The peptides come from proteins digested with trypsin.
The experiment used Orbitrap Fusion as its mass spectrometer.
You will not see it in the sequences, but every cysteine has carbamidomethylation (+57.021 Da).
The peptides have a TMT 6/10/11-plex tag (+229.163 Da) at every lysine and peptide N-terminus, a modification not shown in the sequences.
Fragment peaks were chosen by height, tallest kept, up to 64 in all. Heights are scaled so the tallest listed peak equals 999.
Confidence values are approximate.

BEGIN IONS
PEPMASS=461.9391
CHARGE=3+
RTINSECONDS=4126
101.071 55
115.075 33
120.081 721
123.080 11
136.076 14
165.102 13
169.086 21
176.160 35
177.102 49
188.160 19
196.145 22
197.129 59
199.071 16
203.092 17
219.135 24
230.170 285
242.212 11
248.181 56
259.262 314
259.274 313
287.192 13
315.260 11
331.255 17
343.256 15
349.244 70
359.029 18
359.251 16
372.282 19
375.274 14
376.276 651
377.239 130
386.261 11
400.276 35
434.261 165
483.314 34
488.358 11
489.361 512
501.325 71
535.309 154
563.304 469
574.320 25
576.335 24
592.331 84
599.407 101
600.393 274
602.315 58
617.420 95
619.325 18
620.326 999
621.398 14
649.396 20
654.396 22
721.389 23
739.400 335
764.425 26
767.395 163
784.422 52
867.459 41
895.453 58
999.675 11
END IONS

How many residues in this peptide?
Peptide length = 8 residues.

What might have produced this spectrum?
FGEGFQLK - 99%

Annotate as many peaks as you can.
101.071,immonium Q
120.081,immonium F
230.170,tag ion
349.244,a(1)
359.251,y(1)-17
376.276,y(1)
377.239,b(1)
434.261,b(2)
489.361,y(2)
535.309,a(3)
563.304,b(3)
592.331,a(4)
599.407,y(3)-18
600.393,y(3)-17
602.315,b(4)-18
617.420,y(3)
620.326,b(4)
739.400,a(5)
767.395,b(5)
867.459,a(6)
895.453,b(6)

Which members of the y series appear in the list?
y1, y2 and y3.